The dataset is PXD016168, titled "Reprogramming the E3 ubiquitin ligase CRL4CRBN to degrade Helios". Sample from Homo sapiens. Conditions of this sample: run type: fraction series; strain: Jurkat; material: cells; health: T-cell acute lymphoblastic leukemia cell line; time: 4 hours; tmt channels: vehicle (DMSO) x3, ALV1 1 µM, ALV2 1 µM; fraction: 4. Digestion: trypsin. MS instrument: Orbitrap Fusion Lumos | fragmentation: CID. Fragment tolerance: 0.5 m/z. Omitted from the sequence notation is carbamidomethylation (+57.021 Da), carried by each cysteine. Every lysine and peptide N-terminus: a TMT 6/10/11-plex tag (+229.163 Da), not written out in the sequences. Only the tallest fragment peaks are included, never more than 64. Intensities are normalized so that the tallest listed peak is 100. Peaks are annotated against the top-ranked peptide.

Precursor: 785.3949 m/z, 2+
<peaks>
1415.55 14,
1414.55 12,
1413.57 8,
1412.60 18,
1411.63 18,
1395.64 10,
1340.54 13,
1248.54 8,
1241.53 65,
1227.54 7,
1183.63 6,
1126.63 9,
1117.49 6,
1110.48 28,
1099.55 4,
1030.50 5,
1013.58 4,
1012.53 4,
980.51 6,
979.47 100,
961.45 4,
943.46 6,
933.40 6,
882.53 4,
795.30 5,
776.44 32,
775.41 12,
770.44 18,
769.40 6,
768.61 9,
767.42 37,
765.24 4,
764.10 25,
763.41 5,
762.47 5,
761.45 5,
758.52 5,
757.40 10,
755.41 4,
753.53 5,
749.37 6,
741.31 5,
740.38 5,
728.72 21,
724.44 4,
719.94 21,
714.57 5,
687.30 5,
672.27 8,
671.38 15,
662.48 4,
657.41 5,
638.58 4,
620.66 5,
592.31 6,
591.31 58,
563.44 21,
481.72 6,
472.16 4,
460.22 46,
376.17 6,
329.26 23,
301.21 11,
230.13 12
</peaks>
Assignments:
795.30 → y7
882.53 → y8 +S
979.47 → y9 +P
1110.48 → y10 +M
1241.53 → y11 +M
329.26 → b1 +V
460.22 → b2 +M
591.31 → b3 +M
775.41 → b5 +PS
943.46 → b7 +PA
1030.50 → b8 +S
1117.49 → b9 +S
1248.54 → b10 +M
1395.64 → b11 +F
961.45 → y9-H2O
671.38 → b4-NH3
757.40 → b5-H2O
1012.53 → b8-H2O
1099.55 → b9-H2O
301.21 → a1
563.44 → a3
776.44 → precursor-H2O²⁺
592.31 → b3 M+1
672.27 → b4-NH3 M+1
758.52 → b5-H2O M+1
980.51 → y9 M+1
Sequence: VMMPSPASSMFR
Est. probability: 99%
Modifications: only the fixed ones; Precursor error: +2.3 ppm; Source protein: YY1-associated protein 1 (YY1AP1, Q9H869); Position in protein: 557-568